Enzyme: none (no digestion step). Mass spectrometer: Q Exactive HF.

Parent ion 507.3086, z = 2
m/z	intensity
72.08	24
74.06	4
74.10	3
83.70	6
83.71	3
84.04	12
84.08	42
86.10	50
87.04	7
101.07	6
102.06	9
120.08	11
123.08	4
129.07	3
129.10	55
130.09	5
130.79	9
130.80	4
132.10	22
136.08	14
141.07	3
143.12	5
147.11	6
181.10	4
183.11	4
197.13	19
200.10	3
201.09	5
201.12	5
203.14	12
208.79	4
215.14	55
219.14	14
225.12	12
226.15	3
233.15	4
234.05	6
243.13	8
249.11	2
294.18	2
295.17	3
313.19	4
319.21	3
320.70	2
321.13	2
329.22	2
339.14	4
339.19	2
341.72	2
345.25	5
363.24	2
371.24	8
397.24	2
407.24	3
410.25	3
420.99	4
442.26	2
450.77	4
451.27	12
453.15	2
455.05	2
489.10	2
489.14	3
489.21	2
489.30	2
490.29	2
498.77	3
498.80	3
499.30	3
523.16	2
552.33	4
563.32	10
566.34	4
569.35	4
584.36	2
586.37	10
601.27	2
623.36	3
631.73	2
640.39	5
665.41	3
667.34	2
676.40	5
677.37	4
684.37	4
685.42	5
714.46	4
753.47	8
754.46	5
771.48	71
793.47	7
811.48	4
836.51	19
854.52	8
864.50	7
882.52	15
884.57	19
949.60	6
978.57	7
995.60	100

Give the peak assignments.
132.10 y1+; 203.14 y2+; 586.37 y5+; 714.46 y6+; 771.48 y7+; 884.57 y8+; 243.13 b2+; 584.36 b5+; 811.48 b7+; 882.52 b8+; 313.19 y3-H2O+; 754.46 y7-NH3+; 225.12 b2-H2O+; 566.34 b5-H2O+; 665.41 b6-H2O+; 793.47 b7-H2O+; 397.24 b7-H2O++; 864.50 b8-H2O+; 102.06 a1+; 215.14 a2+; 854.52 a8+; 72.08 V immonium; 84.04 E-H2O immonium; 84.08 K-NH3 immonium; 86.10 L/I immonium; 101.07 Q immonium

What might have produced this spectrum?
{"ELGKRVQAL": "99%"}

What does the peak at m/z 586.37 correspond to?
The signal at m/z 586.37 corresponds to y5+, namely the last 5 residues (RVQAL), charge 1+.